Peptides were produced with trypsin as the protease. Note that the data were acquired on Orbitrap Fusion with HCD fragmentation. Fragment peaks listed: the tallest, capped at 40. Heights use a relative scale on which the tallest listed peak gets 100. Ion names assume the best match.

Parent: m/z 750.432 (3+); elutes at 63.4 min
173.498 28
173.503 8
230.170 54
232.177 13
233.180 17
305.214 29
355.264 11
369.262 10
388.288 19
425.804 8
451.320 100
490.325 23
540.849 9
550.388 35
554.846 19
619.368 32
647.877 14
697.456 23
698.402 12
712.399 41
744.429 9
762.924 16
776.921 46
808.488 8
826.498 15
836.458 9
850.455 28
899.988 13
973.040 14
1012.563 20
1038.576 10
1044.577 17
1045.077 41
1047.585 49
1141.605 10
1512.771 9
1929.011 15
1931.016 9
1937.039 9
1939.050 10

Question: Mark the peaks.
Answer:
- intact tag, 305.214
- b1++, 369.262
- b2++, 425.804
- y1, 451.320
- b3++, 490.325
- y2, 550.388
- b4++, 554.846
- b5++, 619.368
- b6++, 647.877
- y3, 697.456
- b7++, 712.399
- prec-H2O+++, 744.429
- b8++, 776.921
- y4-H2O, 808.488
- y4, 826.498
- b9++, 850.455
- b10++, 899.988
- y6, 1012.563
- y7, 1141.605
- y10, 1512.771

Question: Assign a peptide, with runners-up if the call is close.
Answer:
- (+304.21)-K(+304.21)LEEEGEEFVK(+304.21), 0.99

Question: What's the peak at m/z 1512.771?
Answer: The peak at m/z 1512.771 is assigned to y10, which represents the last 10 residues (LEEEGEEFVK), charge 1+.

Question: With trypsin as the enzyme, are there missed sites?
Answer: The missed-cleavage count is 1, with no cut after K1.